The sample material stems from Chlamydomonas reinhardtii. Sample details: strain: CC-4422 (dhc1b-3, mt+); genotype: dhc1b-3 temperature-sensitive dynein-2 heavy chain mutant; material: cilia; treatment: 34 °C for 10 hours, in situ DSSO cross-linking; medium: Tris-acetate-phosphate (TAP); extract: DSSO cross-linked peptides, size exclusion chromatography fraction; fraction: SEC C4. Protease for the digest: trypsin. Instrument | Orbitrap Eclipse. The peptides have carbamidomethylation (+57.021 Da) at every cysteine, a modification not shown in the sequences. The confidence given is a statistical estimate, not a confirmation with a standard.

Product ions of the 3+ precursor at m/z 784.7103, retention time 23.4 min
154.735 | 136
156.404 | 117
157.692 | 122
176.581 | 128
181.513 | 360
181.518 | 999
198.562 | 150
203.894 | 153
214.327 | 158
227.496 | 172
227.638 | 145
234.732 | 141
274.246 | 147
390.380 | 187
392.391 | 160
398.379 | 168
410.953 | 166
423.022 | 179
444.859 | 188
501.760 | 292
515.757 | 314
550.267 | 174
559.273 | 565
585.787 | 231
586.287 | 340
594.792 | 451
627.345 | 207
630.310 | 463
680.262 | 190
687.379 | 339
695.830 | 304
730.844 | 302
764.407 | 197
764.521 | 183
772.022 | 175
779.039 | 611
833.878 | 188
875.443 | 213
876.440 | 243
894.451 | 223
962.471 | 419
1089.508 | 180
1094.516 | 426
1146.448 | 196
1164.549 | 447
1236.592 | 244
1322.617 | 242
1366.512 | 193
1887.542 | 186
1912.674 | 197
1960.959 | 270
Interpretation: LREVEHEHSAAMSGMAAQLER, confident
Mods: none; Calculated monoisotopic mass: 2351.1110 Da; Share of listed intensity explained: 41%; Order not shown by the fragments: L1-E5, E7-H8, G14-M15, A16-E20
Peak assignments: 779.039 (prec-NH3+++); 559.273 (b9++); 630.310 (b11++); 594.792 (b10++); 1164.549 (y11); 962.471 (y9); 687.379 (y6); 515.757 (b8++); 695.830 (b12++); 1322.617 (y13); 585.787 (b10-H2O++); 875.443 (y8); 627.345 (b5); 764.407 (b6); 1089.508 (b20++); 550.267 (b9-H2O++)